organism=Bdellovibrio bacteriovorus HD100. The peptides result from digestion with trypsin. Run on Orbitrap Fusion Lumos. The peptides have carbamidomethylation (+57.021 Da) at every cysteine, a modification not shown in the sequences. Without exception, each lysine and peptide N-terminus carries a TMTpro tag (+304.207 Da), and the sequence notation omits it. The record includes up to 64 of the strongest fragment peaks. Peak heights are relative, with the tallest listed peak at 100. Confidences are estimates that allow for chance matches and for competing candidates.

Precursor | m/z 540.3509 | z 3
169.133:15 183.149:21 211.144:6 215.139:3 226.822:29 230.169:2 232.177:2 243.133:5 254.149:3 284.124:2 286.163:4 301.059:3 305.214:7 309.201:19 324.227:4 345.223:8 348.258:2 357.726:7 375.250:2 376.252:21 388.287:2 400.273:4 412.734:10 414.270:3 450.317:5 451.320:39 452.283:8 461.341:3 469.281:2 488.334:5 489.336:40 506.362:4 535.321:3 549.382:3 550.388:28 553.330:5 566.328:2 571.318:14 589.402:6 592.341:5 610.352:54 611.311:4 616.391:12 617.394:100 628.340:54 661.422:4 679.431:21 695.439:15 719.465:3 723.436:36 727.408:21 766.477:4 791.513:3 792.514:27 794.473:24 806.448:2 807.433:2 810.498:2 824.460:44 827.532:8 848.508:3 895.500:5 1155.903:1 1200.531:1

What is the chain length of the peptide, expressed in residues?
The peptide is 9 residues long.

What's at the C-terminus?
K (lysine).

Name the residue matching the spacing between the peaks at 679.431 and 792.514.
The interval measures 113.083 and matches leucine or isoleucine (L/I), residue mass 113.084.

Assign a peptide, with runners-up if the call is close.
AIQPILEVK
Confidence in the match: firm
Not ruled out: none in contention

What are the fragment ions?
b3 (617.394), b2 (489.336), y1 (451.320), y2 (550.388), y4 (792.514), b1 (376.252), y3 (679.431), b5 (827.532), cleaved tag (305.214), a3 (589.402), y3-H2O (661.422), internal PIL (324.227), a2 (461.341), a1 (348.258), b5-NH3 (810.498)
Probably co-isolated: FTGLAPVGPEGLR/3 at m/z 539.98, with y3 (345.223), b2 (553.330), y5 (571.318), b3 (610.352), y6 (628.340), b4 (723.436), y7 (727.408), b5 (794.473), y8 (824.460), y9 (895.500)